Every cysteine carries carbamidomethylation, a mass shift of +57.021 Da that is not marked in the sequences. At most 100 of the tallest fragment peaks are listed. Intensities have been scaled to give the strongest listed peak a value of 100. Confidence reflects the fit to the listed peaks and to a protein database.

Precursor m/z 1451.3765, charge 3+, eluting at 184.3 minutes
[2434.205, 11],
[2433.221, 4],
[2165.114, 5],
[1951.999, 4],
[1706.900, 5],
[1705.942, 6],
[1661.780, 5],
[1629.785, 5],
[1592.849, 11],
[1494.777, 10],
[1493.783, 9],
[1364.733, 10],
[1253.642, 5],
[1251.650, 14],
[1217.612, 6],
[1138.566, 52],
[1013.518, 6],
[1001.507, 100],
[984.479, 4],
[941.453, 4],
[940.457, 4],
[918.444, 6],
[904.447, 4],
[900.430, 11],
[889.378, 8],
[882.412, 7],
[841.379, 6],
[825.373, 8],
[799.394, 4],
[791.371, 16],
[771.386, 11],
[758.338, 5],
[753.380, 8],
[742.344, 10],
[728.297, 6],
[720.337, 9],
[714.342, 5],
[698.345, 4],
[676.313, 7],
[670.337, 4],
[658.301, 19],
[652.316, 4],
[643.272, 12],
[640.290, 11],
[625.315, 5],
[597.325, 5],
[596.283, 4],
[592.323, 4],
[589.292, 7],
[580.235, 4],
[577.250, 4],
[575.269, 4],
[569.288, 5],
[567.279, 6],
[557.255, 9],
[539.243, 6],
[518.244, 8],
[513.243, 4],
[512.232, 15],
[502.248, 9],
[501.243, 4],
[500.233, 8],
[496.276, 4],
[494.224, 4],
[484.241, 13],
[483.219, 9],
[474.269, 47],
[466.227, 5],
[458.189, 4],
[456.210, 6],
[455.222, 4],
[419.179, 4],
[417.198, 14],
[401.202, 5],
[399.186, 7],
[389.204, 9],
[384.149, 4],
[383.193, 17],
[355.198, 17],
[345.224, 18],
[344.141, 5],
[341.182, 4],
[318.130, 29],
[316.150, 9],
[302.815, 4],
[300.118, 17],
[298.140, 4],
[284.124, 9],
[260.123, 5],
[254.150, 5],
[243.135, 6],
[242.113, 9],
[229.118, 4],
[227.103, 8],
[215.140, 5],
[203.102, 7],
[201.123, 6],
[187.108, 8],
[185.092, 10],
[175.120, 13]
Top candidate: TTDVTGTIELPEGVEMVM(ox)PGDNVNMIVELIHPIAMDEGLR
Match probability: 55%
Close rivals: TTDVTGTIELPEGVEM(ox)VMPGDNVNMIVELIHPIAMDEGLR (40%)
Protein match: Elongation factor Tu (tufB, B4F1I0); Protein positions: 335-374; Measured neutral mass: 4351.108 Da
Peak assignments (best match): y1 = 175.120 | b2-H2O = 185.092 | internal VT = 201.123 | b2 = 203.102 | internal TI = 215.140 | internal PE = 227.103 | internal VE = 229.118 | internal TGT-H2O = 242.113 | internal IE = 243.135 | internal TGT = 260.123 | internal PEG = 284.124 | internal TDV-H2O = 298.140 | b3-H2O = 300.118 | internal TDV = 316.150 | b3 = 318.130 | y3 = 345.224 | internal PEGV = 383.193 | internal PGDN = 384.149 | a4 = 389.204 | b4-H2O = 399.186 | internal GTIE = 401.202 | b4 = 417.198 | y4 = 474.269 | internal PGDNV = 483.219 | b5-H2O = 500.233 | internal PEGVE = 512.232 | b5 = 518.244 | b6-H2O = 557.255 | b6 = 575.269 | y5 = 589.292 | internal PEGVEM = 643.272 | b7-H2O = 658.301 | b7 = 676.313 | y6 = 720.337 | b8-H2O = 771.386 | y7 = 791.371 | b9-H2O = 900.430 | y8 = 904.447 | b9 = 918.444 | y9-NH3 = 984.479 | y9 = 1001.507 | b10-H2O = 1013.518 | y10 = 1138.566 | y11 = 1251.650 | y12 = 1364.733 | y13 = 1493.783 | y13 M+1 = 1494.777 | y14 = 1592.849 | y15 = 1705.942 | y22 = 2433.221 | y22 M+1 = 2434.205

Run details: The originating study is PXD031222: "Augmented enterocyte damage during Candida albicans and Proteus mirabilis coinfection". The study's record names Candida albicans and Proteus mirabilis HI4320. The sample: strain: HI4320; medium: KBM cell culture medium; treatment: none (unconditioned medium); time: 5 h. The digesting enzyme was trypsin. What were the spectra measured on? Q Exactive HF.